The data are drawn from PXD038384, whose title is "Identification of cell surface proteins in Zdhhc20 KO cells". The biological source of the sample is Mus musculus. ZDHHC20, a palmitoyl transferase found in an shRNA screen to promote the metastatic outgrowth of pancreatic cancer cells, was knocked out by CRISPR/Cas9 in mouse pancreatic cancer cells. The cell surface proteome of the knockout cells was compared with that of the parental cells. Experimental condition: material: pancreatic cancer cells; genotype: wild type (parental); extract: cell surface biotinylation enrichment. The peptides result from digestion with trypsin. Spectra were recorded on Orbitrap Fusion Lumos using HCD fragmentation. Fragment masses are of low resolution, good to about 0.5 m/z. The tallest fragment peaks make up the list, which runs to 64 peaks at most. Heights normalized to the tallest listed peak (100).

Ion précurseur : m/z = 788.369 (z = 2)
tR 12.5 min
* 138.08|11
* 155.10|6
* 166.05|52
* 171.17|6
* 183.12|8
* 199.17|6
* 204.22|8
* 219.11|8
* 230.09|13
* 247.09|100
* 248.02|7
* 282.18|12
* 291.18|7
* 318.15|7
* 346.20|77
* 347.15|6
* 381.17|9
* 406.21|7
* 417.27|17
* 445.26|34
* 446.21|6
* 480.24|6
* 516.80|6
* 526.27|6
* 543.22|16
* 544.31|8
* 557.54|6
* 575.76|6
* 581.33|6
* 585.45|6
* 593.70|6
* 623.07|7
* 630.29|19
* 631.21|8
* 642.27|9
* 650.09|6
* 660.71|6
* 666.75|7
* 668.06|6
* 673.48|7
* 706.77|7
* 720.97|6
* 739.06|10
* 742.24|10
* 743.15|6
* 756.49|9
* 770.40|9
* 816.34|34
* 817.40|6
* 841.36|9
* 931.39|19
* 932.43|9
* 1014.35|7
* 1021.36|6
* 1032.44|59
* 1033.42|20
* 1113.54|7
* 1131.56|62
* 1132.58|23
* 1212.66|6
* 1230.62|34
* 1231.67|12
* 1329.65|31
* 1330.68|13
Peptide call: VM[+15.9949]VVVTDGESHDGSK
Estimated probability: 99%
Formula: C64H106N18O26S; Explained intensity: 70%; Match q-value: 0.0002; Organism: Mus musculus; Precursor neutral mass: 1574.723 Da; Stretches of unproven order: G13-K15
Fragment assignments:
y3 +GSK 291.18
y4 +D 406.21
y5 +H 543.22
y6 +S 630.29
y8 +GE 816.34
y9 +D 931.39
y10 +T 1032.44
y10^2+ 516.80
y11 +V 1131.56
y12 +V 1230.62
y13 +V 1329.65
y14^2+ +M[+15.9949] 739.06
b2 +VM[+15.9949] 247.09
b3 +V 346.20
b4 +V 445.26
b5 +V 544.31
b8 +TDG 817.40
y10-H2O 1014.35
y11-H2O 1113.54
y12-H2O 1212.66
b2-NH3 230.09
a2 219.11
a3 318.15
a4 417.27
y7-NH3 or b7-H2O 742.24
b4 13C 446.21
y6 13C 631.21
y9 13C 932.43
y11 13C 1132.58
y12 13C 1231.67
y13 13C 1330.68